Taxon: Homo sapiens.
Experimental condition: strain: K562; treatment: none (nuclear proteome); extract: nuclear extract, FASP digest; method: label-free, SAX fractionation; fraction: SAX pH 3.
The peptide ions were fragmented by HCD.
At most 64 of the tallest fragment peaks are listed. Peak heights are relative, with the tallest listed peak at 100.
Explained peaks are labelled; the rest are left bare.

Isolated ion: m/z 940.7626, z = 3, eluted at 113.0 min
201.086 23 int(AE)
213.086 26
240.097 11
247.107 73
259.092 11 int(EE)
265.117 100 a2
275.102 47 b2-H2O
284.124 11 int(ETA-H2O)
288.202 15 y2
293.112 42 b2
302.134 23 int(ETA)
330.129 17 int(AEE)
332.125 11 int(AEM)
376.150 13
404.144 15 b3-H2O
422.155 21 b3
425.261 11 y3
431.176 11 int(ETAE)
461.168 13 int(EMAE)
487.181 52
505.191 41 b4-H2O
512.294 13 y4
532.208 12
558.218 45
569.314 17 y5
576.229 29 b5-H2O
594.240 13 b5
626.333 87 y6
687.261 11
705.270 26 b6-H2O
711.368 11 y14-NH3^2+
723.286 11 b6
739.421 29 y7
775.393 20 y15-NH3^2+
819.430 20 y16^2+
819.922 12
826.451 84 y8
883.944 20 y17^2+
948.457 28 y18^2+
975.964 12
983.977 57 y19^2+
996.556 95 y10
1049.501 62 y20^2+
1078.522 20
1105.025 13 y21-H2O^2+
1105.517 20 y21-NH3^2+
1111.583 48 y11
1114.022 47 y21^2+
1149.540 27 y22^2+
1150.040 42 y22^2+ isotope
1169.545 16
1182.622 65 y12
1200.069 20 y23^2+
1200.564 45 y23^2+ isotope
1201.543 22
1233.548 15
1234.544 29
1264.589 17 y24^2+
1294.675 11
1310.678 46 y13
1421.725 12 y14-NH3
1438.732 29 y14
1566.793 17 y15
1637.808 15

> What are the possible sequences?
* EYETAEMAEEAQQQADGLSLGGSHLR (confidence 0.99)

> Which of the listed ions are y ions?
y2, y3, y4, y5, y6, y7, y8, y10, y11, y12, y13, y14, y15, y16, y17, y18, y19, y20, y21, y22, y23 and y24.

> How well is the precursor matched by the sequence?
Theory gives m/z 940.7629; the error is then -0.3 ppm.

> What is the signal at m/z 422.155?
mz=422.155; ion=b3; description=the first 3 residues (EYE), charge 1+